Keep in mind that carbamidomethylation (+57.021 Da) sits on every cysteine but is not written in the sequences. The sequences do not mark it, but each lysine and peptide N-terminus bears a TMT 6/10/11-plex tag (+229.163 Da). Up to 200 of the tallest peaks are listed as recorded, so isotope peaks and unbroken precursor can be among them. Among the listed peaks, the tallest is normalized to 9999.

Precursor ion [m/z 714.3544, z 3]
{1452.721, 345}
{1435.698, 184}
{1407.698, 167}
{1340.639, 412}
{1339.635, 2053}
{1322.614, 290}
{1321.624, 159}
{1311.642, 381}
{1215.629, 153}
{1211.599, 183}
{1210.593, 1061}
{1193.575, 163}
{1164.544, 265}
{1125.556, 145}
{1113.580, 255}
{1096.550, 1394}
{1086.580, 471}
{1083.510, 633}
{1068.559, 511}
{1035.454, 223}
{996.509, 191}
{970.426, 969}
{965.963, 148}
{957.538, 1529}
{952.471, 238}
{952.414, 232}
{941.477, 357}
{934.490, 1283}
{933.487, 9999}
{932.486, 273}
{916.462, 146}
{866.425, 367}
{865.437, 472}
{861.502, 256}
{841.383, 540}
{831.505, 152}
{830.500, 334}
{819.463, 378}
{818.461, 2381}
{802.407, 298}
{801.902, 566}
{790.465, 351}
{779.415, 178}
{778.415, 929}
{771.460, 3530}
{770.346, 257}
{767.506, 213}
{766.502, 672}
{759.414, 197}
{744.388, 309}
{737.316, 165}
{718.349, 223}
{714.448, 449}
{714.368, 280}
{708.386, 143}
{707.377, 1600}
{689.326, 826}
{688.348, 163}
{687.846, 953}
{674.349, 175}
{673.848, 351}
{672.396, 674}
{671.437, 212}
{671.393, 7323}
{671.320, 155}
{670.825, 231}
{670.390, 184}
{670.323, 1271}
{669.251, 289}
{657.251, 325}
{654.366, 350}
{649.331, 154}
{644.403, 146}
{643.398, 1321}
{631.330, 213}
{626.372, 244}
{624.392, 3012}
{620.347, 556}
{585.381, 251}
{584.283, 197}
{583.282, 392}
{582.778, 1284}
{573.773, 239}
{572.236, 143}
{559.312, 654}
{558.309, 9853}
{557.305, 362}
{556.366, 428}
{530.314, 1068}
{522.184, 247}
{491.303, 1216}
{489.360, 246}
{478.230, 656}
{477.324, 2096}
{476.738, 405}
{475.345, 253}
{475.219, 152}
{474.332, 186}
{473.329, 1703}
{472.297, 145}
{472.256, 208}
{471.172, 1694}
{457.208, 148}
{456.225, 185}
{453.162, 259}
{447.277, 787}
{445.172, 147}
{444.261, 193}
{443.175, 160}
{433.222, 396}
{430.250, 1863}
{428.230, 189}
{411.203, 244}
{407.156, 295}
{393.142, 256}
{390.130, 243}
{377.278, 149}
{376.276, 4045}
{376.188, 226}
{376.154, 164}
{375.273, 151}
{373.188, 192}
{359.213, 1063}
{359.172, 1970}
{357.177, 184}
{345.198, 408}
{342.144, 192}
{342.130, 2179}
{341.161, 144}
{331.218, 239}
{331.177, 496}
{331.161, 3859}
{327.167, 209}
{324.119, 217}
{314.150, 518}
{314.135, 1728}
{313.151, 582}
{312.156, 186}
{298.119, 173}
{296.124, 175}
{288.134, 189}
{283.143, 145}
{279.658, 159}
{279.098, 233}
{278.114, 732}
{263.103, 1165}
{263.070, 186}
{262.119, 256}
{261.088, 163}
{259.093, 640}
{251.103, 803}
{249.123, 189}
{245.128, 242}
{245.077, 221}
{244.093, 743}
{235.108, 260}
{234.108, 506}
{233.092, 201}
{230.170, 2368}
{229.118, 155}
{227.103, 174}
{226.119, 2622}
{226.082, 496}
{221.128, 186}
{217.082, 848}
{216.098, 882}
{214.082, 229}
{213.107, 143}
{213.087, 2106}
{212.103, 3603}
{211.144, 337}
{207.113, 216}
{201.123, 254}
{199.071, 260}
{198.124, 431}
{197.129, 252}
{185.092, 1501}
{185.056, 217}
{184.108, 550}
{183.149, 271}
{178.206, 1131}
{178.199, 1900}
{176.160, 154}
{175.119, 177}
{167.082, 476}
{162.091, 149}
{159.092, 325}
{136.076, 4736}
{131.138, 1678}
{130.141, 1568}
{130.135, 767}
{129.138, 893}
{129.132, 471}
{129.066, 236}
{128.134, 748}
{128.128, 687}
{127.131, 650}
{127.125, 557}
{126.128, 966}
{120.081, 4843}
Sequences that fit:
1. EAQIFDYNEIPNFPQS | 99%
PTMs: only the fixed ones; Formula: C95[13C]4H142N21[15N]O31; Calculated monoisotopic mass: 2140.0316 Da; Mass error: +4.6 ppm; Intensity explained: 60%; Bonds covered: 13 of 15; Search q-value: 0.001; Termini: one end was not made by the enzyme; Stretches of unproven order: P11-N12, Q15-S16
Matched peaks:
234.108 y2
331.161 y3
478.230 y4
689.326 y6
359.213 b1
430.250 b2
558.309 b3
671.393 b4
818.461 b5
933.487 b6
1096.550 b7
1210.593 b8
1339.635 b9
1452.721 b10
216.098 y2-H2O
217.082 y2-NH3
313.151 y3-H2O
314.135 y3-NH3
654.366 b4-NH3
916.462 b6-NH3
1193.575 b8-NH3
1321.624 b9-H2O
1322.614 b9-NH3
1435.698 b10-NH3
331.218 a1
530.314 a3
643.398 a4
790.465 a5
1068.559 a7
1311.642 a9
183.149 int. IP-CO
184.108 int. PN-CO
198.124 int. PQ-CO
211.144 int. IP
212.103 int. PN
226.082 int. NE-H2O
226.119 int. PQ
235.108 int. FD-CO
244.093 int. NE
245.128 int. FP
251.103 int. DY-CO
262.119 int. NF
263.103 int. FD
278.114 int. YN
279.098 int. DY
357.177 int. NEI
359.172 int. PNF
373.188 int. FPQ
376.188 int. IFD
393.142 int. DYN
407.156 int. YNE
456.225 int. PNFP
472.256 int. IPNF
522.184 int. DYNE
584.283 int. PNFPQ
120.081 imm. F
136.076 imm. Y
230.170 whole tag
126.128 reporter
127.125 reporter
127.131 reporter
128.128 reporter
128.134 reporter
129.132 reporter
129.138 reporter
130.135 reporter
130.141 reporter
131.138 reporter
213.107 int. PN iso1
559.312 b3 iso1
644.403 a4 iso1
672.396 b4 iso1
819.463 b5 iso1
934.490 b6 iso1
1211.599 b8 iso1
1340.639 b9 iso1

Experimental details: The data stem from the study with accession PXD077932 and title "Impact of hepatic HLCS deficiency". Species of origin: Mus musculus. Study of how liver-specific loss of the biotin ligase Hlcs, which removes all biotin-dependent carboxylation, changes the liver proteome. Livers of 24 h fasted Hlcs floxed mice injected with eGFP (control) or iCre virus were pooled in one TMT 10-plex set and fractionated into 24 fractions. Conditions of this sample: run type: fraction series; material: liver; genotype: Hlcs floxed; time: 24 h fasted; tmt mix: eGFP-injected control and iCre-injected Hlcs liver knockout; fraction: 16. Protein cleavage by trypsin. MS/MS on Orbitrap Fusion Lumos, fragmentation by HCD.